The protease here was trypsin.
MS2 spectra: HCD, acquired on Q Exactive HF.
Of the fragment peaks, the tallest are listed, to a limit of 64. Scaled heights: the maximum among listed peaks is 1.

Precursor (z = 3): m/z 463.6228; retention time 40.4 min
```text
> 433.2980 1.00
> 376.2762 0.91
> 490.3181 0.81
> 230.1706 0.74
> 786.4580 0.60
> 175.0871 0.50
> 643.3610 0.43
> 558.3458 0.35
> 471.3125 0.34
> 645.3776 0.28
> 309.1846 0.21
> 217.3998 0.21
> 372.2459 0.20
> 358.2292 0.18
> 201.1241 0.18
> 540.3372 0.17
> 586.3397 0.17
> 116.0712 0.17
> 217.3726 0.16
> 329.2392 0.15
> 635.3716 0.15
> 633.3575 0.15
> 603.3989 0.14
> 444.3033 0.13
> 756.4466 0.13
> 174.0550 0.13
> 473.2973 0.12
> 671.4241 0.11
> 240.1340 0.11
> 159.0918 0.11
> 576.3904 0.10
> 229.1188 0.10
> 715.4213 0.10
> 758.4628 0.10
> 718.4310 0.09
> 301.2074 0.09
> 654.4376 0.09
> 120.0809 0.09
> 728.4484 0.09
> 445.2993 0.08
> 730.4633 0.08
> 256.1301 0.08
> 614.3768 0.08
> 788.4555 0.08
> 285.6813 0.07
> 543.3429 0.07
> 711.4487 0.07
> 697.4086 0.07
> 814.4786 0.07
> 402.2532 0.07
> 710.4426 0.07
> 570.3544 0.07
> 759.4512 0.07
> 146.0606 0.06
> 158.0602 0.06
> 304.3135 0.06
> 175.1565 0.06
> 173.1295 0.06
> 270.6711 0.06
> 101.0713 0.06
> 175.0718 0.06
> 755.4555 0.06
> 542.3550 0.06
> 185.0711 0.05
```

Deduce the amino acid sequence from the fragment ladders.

The 3+ precursor at m/z 463.6228 corresponds to a neutral mass of 1387.847 Da.

Starting from water plus a proton (19.018), the y series reads from the C-terminus:
y1 376.2762: +357.2584 = K(+229.16)
y2 490.3181: +114.0419 = N
y3 603.3989: +113.0808 = L/I
y4 718.4310: +115.0321 = D
Remainder from the last y ion to MH+: 670.42 = a stretch that the mass alone does not identify

b ions read from the N-terminal end; the starting point is a proton (1.007):
b1 358.2292: +357.2219 = Q with the terminal +229.16
b2 471.3125: +113.0833 = L/I
b3 558.3458: +87.0333 = S
b4 671.4241: +113.0783 = L/I
b5 786.4580: +115.0339 = D
The last b ion falls 584.39 short of MH+ minus water, which corresponds to a stretch that the mass alone does not identify

This spectrum was matched to (tmt)-QLSLDINK(tmt), which has a computed mass of 1387.844 Da. Caveat: nothing in these steps tells L from I.

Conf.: 99%
Marked peaks: Q immonium = 101.0713, intact tag = 230.1706, b1 = 358.2292, y1 = 376.2762, b2 = 471.3125, y2-NH3 = 473.2973, y2 = 490.3181, b3-H2O = 540.3372, b3 = 558.3458, y3 = 603.3989, b4 = 671.4241, y4 = 718.4310, a5 = 758.4628, b5 = 786.4580